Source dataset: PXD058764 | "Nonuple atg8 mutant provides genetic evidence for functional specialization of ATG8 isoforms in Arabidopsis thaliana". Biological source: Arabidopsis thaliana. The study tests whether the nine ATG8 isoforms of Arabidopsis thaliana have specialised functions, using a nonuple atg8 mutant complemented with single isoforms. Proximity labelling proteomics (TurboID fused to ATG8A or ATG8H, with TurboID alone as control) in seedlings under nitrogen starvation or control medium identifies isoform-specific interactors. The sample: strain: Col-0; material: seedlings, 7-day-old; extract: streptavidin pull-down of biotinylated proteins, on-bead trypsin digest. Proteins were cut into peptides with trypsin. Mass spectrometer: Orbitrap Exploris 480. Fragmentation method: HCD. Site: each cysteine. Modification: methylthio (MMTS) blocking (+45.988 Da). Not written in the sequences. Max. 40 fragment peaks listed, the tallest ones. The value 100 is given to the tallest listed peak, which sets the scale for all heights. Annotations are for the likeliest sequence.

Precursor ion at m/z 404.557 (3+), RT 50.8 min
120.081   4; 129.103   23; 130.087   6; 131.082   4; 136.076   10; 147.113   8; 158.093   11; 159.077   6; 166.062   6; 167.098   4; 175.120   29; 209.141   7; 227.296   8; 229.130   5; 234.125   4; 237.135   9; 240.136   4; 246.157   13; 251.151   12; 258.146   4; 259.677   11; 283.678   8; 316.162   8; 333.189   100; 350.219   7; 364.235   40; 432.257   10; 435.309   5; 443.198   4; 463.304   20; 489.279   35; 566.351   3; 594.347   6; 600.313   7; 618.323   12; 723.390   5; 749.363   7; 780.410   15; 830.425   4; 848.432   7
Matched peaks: internal SA-CO at 131.082; y_1-NH3 at 158.093; internal SA at 159.077; y_3 2+ at 167.098; y_1 at 175.120; internal HV-CO at 209.141; y_2-NH3 at 229.130; internal HV at 237.135; internal VSA-H2O at 240.136; y_2 at 246.157; internal LH at 251.151; internal VSA at 258.146; y_3-NH3 at 316.162; y_3 at 333.189; internal LHV at 350.219; b_3 at 364.235; y_4 at 432.257; a_4 at 435.309; b_4 at 463.304; y_5 at 489.279; a_5 at 566.351; b_5 at 594.347; y_6-H2O at 600.313; y_6 at 618.323; b_6 at 723.390; y_7 at 749.363; b_7 at 780.410; y_8-H2O at 830.425; y_8 at 848.432
Peptide call: LLHVMEGVSAR (98%)
Elemental formula: C52H90N16O15S
Backbone bonds with an ion: 8 of 10
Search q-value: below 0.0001
Observed mass: 1210.649 Da